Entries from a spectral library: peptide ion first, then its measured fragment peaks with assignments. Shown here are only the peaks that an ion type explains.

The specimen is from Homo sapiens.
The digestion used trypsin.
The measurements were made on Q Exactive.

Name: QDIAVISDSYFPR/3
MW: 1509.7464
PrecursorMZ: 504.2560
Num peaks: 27
173.128 22 internal-IS-CO
175.071 6 internal-SD-CO
175.119 29 y1
183.112 10 internal-IS-H2O
201.123 31 internal-IS
203.066 6 internal-SD
229.118 7 internal-DI
244.092 16 b2
255.144 19 y2-NH3
272.171 42 y2
300.153 10 internal-DIA
340.150 16 b3-NH3
357.177 25 b3
399.224 14 internal-DIAV
410.201 12 b4-H2O
411.188 15 b4-NH3
419.239 77 y3
428.214 39 b4
499.287 10 a5
509.268 14 b5-H2O
510.258 7 b5-NH3
527.282 55 b5
582.303 64 y4
669.334 100 y5
784.359 56 y6
853.382 19 y7-H2O
871.391 56 y7
Certainty: 99%

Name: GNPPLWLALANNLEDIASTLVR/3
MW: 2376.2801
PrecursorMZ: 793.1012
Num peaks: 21
155.046 2 b2-NH3
159.091 3 Imm-W
172.071 2 b2
175.118 4 y1
215.141 3 internal-TL
229.093 2 internal-NN
243.133 2 internal-LE
300.130 5 internal-ANN
308.195 5 internal-PPL
380.239 4 y7++
488.320 5 y4
575.351 41 y5
646.386 94 y6
648.302 4 b6-NH3
665.341 9 b6
678.398 6 internal-PPLWLA
759.470 23 y7
849.447 4 b8
874.495 74 y8
1003.541 100 y9
1116.616 13 y10
Certainty: 99%

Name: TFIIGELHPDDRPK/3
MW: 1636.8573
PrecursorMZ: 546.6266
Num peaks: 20
147.113 5 y1
199.180 12 internal-II-CO
221.128 94 a2
227.175 5 internal-II
249.123 42 b2
251.150 6 internal-LH
300.154 8 internal-IGE
362.208 9 b3
400.266 7 y3
413.238 8 internal-IIGE
437.212 9 internal-GELH
515.293 20 y4
630.320 6 y5
710.338 5 y6-NH3
727.372 100 y6
864.430 40 y7
977.516 13 y8
1163.577 80 y10
1276.661 87 y11
1389.747 83 y12
Certainty: 99%

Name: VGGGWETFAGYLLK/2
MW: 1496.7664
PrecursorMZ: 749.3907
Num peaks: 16
147.112 9 y1
157.097 8 b2
159.091 32 Imm-W
214.118 3 b3
216.114 5 internal-GW-CO
244.110 3 internal-GW
260.196 10 y2
292.130 3 internal-AGY
301.128 3 internal-GGW
358.151 7 internal-GGGW
593.363 20 y5
664.400 20 y6
811.471 39 y7
912.516 81 y8
1041.558 100 y9
1398.697 11 y13
Certainty: 99%